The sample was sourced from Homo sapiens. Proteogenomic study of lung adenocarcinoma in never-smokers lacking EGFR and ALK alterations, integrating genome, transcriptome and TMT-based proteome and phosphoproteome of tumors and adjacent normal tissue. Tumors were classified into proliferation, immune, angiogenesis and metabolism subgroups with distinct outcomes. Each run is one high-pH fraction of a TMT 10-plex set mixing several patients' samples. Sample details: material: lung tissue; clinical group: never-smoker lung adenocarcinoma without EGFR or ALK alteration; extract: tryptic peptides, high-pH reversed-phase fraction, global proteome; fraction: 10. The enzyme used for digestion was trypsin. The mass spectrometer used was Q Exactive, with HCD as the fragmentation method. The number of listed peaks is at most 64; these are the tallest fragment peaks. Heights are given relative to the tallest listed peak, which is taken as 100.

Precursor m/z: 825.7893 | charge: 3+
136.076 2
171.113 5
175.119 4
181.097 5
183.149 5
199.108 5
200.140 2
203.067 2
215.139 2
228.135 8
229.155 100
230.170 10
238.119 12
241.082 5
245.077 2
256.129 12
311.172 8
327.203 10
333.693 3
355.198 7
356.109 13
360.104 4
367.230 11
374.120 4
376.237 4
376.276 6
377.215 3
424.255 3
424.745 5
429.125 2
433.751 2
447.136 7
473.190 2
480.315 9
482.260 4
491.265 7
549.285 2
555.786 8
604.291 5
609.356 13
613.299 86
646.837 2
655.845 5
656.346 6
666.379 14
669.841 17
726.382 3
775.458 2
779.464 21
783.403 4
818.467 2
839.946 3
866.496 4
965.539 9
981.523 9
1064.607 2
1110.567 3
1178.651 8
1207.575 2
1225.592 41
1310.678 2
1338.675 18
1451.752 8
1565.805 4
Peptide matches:
1. [+229.1629]-HLEGISDEDIINITLPTGVPI 99%
PTMs: a TMT 6/10/11-plex tag on the N-terminus
Elemental formula: C108[13C]4H184N25[15N]O36
Precursor mass error: -0.4 ppm
Share of listed intensity explained: 82%
Cleavages seen: 14 of 20
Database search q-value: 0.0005
Neutral mass: 2474.346 Da
Order not shown by the fragments: T14-V19, P20-I21
Ion assignments:
* 171.113 = int(GI)
* 181.097 = int(PT-18)
* 199.108 = int(PT)
* 200.140 = int(IN-28)
* 203.067 = int(SD)
* 215.139 = int(IT)
* 228.135 = int(IN)
* 229.155 = y2
* 230.170 = cleaved tag
* 238.119 = int(PTG-18)
* 245.077 = int(DE)
* 256.129 = int(PTG)
* 333.693 = b4^2
* 355.198 = int(PTGV)
* 360.104 = int(DED)
* 367.230 = b1
* 424.745 = b6-18^2
* 433.751 = b6^2
* 447.136 = int(SDED)
* 473.190 = int(DEDI)
* 480.315 = b2
* 482.260 = b7-18^2
* 491.265 = b7^2
* 555.786 = b8^2
* 604.291 = b9-18^2
* 609.356 = b3
* 613.299 = b9^2
* 666.379 = b4
* 669.841 = b10^2
* 726.382 = b11^2
* 779.464 = b5
* 783.403 = b12^2
* 839.946 = b13^2
* 866.496 = b6
* 981.523 = b7
* 1110.567 = b8
* 1207.575 = b9-18
* 1225.592 = b9
* 1310.678 = a10
* 1338.675 = b10
* 1451.752 = b11
* 1565.805 = b12